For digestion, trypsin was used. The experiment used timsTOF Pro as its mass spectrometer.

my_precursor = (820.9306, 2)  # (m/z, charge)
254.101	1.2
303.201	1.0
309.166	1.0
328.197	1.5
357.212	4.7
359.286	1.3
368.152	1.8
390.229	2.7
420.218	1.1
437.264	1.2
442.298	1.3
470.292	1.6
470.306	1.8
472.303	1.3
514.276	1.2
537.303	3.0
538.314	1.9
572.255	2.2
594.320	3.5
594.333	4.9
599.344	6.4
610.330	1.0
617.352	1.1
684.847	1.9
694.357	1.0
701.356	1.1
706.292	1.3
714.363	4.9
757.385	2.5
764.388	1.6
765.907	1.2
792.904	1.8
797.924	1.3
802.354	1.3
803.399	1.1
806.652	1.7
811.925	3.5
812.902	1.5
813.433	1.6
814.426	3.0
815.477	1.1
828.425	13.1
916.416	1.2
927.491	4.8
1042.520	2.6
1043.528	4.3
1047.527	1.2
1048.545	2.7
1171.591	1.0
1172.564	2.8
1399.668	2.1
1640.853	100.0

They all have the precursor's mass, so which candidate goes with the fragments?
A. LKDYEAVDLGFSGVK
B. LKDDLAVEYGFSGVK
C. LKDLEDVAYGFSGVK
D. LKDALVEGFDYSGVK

Candidate C: LKDLEDVAYGFSGVK.

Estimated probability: 99%
Fragment ions:
mz,ion
1640.853,precursor
828.425,y(8)
599.344,b(5)
714.363,b(6)
927.491,y(9)
357.212,b(3)
594.320,y(6)
811.925,precursor-H2O++
537.303,y(5)
390.229,y(4)
1042.520,y(10)
757.385,y(7)
1399.668,y(13)
470.292,b(4)
813.433,b(7)
764.388,y(14)++
442.298,a(4)
1047.527,b(9)
303.201,y(3)